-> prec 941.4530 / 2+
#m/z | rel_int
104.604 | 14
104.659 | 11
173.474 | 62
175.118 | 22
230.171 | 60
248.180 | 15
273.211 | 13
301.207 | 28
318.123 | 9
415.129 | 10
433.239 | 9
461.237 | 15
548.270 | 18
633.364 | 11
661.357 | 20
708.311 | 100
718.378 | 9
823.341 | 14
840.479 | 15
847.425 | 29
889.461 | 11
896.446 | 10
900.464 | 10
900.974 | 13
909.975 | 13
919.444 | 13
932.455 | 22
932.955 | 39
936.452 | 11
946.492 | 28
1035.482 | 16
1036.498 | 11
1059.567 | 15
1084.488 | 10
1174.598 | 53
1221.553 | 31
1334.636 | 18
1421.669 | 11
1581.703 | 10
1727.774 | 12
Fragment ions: 175.118 (y1) | 230.171 (whole tag) | 273.211 (a1) | 301.207 (b1) | 318.123 (y2-NH3) | 433.239 (a2) | 461.237 (b2) | 548.270 (b3) | 633.364 (a4) | 661.357 (b4) | 708.311 (y7) | 718.378 (b5) | 823.341 (y8) | 847.425 (b6) | 932.455 (p-H2O++) | 932.955 (p-H2O++ isotope) | 946.492 (b7) | 1035.482 (y10) | 1059.567 (b8) | 1174.598 (b9) | 1221.553 (y12) | 1334.636 (y13) | 1421.669 (y14) | 1581.703 (y15)
ID: [+229.1629]-AC[+57.0215]SLGEVIDSGGTAC[+57.0215]R
Confidence in the match: confident
Molecular formula: C72[13C]4H129N22[15N]O28S2 | Theoretical neutral mass: 1880.8923 Da | Precursor mass error: -0.5 ppm | Share of listed intensity explained: 71% | Bonds covered: 10 of 15 | Source protein: EF-hand domain-containing protein (CHLRE_01g040850v5, A0A2K3E7D7) | Location: 681-696 | Species: Chlamydomonas reinhardtii | Observed mass: 1880.891 Da | Order taken from the database: S10-C15

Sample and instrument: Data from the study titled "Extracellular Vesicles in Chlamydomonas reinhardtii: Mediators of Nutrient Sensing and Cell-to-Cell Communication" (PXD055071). Taxonomy: Chlamydomonas reinhardtii. Peptides were produced with trypsin as the protease. How were the spectra acquired? On Orbitrap Fusion, using HCD.